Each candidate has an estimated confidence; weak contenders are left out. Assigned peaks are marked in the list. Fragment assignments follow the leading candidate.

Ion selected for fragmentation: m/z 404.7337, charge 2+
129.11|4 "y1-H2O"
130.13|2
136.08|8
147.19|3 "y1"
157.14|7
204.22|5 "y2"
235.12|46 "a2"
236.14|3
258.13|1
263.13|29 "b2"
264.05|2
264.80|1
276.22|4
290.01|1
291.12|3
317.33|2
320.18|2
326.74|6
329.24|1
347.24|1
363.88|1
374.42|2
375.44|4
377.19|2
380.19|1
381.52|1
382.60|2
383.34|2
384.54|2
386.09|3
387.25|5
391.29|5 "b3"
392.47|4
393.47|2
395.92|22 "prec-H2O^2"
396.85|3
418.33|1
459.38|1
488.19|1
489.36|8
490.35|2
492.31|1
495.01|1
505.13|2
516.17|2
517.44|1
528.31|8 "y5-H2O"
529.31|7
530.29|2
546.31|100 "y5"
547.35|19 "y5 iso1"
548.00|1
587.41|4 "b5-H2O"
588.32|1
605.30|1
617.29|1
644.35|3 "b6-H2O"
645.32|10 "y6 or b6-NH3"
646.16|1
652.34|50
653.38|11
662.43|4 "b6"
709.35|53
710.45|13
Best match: YVQTIGK (confidence 99%)
PTMs: none; Formula: C37H61N9O11; Theoretical neutral mass: 807.4491 Da; Mass error: +4.7 ppm; Bond coverage: 4 of 6; Residues the ladder does not order: Y1-V2, T4-I5

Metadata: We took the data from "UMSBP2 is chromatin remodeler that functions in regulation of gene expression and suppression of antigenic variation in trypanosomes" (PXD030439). The sample analysed here came from Trypanosoma brucei. Sample conditions: material: cell lysate; treatment: affinity pull-down with TbUMSBP2 bait; extract: high-salt eluate, SDS-PAGE gel band, tryptic digest. Digestion was done with trypsin. Peptides were fragmented with CID and the spectra were recorded on LTQ Orbitrap. Fragment m/z values are accurate only to about 0.5.